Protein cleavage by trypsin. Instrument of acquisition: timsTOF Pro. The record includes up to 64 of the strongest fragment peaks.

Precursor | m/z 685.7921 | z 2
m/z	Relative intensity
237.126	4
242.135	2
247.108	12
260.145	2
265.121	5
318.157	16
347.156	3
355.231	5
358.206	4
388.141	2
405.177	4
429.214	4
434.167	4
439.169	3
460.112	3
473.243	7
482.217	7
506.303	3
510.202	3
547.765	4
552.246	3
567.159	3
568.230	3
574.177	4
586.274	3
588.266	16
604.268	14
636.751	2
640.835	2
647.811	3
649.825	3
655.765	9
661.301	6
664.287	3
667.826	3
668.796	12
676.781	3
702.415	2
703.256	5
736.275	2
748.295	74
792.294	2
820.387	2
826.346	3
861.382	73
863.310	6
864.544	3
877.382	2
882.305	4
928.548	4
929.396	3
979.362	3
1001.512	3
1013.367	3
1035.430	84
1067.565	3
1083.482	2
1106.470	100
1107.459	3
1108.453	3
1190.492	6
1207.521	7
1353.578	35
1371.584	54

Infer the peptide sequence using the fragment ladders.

From precursor m/z 685.7921 and charge 2+, the neutral mass comes to 1369.570 Da.

In the y series, reading runs from the C-terminus and begins at water plus a proton (19.018):
y ion 358.206: +339.188 = a gap, not read here
y ion 473.243: +115.037 = D
y ion 588.266: +115.023 = D
y ion 748.295: +160.029 = C(+57.02)
y ion 861.382: +113.087 = L/I
y ion 1035.430: +174.048 = perhaps S + S
y ion 1106.470: +71.040 = A
y ion 1207.521: +101.051 = T
What is left from the last y ion to MH+: 163.06 = Y

b series, N-terminal residue first, counted from a proton (1.007):
b2 265.121: +264.114 = possibly T + Y (order not shown)
b4 510.202: +245.081 = possibly M + N (order not shown)
b ion 1013.367: +503.165 = a gap, not read here
Remainder from the last b ion to MH+ minus water: 339.20 = a gap, not read here

Sequence with mass gaps: YTA<gap 174.048>LC[+57.0215]DD<gap 339.188>. I and L are not distinguished.

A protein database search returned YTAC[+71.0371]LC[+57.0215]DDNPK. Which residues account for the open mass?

The gap of 174.048 is C[+71.0371], calculated 174.046.
The gap of 339.188 is NPK, calculated 339.191.
Whole peptide: calculated 1369.564 Da, measured 1369.570.

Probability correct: 0.90
Explained peaks:
| m/z | ion |
|---|---|
| 237.126 | a2+ |
| 247.108 | b2-H2O+ |
| 265.121 | b2+ |
| 358.206 | y3+ |
| 473.243 | y4+ |
| 510.202 | b4+ |
| 588.266 | y5+ |
| 604.268 | y10++ |
| 676.781 | precursor-H2O++ |
| 748.295 | y6+ |
| 861.382 | y7+ |
| 1013.367 | b8+ |
| 1035.430 | y8+ |
| 1106.470 | y9+ |
| 1190.492 | y10-NH3+ |
| 1207.521 | y10+ |